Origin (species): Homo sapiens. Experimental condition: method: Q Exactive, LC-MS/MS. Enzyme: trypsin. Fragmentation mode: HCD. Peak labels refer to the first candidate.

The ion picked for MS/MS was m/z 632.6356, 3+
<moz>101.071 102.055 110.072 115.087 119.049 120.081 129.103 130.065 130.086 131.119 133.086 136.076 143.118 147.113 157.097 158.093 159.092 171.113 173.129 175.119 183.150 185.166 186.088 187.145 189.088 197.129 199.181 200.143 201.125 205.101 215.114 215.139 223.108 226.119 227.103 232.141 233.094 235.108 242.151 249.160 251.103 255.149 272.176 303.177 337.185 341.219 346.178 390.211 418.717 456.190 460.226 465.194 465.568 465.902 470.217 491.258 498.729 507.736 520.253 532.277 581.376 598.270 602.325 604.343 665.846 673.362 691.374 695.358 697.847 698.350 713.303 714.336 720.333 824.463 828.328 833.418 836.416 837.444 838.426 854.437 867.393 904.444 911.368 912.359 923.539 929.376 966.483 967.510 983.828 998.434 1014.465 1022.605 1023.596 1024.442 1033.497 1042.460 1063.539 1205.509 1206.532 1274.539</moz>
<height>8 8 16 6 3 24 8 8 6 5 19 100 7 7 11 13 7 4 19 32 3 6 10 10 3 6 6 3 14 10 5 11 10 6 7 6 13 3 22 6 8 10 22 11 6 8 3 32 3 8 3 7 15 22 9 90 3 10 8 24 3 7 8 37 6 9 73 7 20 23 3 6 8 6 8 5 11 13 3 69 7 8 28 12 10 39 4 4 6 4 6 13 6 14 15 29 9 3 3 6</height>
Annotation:
175.119	y1
232.141	y2
303.177	y3
390.211	y4
491.258	y5
604.343	y6
691.374	y7
854.437	y8
967.510	y9
186.088	b2
470.217	b4
598.270	b5
713.303	b6
828.328	b7
929.376	b8
465.194	b8 2+
1042.460	b9
1205.509	b10
215.114	y2-NH3
673.362	y7-H2O
337.185	y7-H2O 2+
836.416	y8-H2O
418.717	y8-H2O 2+
911.368	b8-H2O
912.359	b8-NH3
456.190	b8-H2O 2+
1024.442	b9-H2O
1274.539	b11-H2O
158.093	a2
1014.465	a9
173.129	internal SL-CO
187.145	internal TI-CO
189.088	internal TS
197.129	internal TI-H2O
201.125	internal SL
215.139	internal TI
223.108	internal YS-CO
233.094	internal YS-H2O
251.103	internal YS
101.071	immonium Q
110.072	immonium H
120.081	immonium F
136.076	immonium Y
Interpretation: NAFHQN[Deamidated]DTIYSLTSAGR (70%); alternatively NAFHENDTIYSLTSAGR (25%)
More than one sequence is compatible with the scan.